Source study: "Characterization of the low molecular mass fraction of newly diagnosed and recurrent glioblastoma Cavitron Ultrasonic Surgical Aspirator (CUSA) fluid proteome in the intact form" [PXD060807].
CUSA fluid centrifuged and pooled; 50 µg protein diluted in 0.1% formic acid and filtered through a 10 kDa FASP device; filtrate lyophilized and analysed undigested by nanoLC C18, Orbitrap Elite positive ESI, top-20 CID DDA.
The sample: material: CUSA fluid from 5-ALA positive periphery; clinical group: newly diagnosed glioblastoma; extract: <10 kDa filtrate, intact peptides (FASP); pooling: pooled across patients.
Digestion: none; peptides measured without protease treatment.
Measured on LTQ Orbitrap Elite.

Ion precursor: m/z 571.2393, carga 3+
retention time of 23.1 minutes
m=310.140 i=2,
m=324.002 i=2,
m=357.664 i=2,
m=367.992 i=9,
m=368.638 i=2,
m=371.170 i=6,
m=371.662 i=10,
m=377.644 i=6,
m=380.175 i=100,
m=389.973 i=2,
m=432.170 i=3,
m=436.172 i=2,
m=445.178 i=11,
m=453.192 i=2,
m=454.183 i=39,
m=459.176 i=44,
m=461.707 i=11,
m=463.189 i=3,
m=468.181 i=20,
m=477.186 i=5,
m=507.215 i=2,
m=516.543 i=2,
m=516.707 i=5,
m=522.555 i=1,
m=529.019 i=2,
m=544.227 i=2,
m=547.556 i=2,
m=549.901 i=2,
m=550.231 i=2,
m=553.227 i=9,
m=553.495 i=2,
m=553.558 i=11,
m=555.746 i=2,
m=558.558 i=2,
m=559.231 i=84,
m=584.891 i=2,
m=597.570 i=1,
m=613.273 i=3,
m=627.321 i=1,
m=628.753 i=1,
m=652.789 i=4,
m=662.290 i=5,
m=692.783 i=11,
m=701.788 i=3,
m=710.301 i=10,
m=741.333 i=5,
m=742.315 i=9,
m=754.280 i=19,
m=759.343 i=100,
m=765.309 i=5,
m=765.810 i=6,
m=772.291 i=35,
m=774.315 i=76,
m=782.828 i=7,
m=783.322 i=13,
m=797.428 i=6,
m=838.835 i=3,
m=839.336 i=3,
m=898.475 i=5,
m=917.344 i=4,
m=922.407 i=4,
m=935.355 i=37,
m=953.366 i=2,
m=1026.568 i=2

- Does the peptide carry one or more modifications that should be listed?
  Modifications to report: none.

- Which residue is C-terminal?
  Glutamine (Q)

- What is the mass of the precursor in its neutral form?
  1710.696 Da, where the mass equals 3 times (m/z − 1.00728).

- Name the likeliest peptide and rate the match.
  EYDGHSTYPSHQYQ [99%]

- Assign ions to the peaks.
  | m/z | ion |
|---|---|
| 310.14 | y2 |
| 662.29 | y5 |
| 759.34 | y6 |
| 380.18 | y6²⁺ |
| 922.41 | y7 |
| 461.71 | y7²⁺ |
| 555.75 | y9²⁺ |
| 652.79 | y11²⁺ |
| 710.30 | y12²⁺ |
| 953.37 | b8 |
| 477.19 | b8²⁺ |
| 701.79 | b12²⁺ |
| 783.32 | b13²⁺ |
| 741.33 | y6-H2O |
| 742.32 | y6-NH3 |
| 371.17 | y6-H2O²⁺ |
| 371.66 | y6-NH3²⁺ |
| 453.19 | y7-NH3²⁺ |
| 782.83 | y13-H2O²⁺ |
| 772.29 | b7-H2O |
| 935.36 | b8-H2O |
| 468.18 | b8-H2O²⁺ |
| 516.71 | b9-H2O²⁺ |
| 628.75 | b11-H2O²⁺ |
| 692.78 | b12-H2O²⁺ |
| 774.32 | b13-H2O²⁺ |
| 613.27 | int. PSHQY |

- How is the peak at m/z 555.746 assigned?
  The ion observed at m/z 555.746 is y9²⁺. It represents the last 9 residues (STYPSHQYQ), charge 2+.

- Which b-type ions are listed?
  b8, b12 and b13.

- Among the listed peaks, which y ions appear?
  y2, y5, y6, y7, y9, y11 and y12.

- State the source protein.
  Flavin reductase (NADPH) (BLVRB, P30043), residues 193 to 206.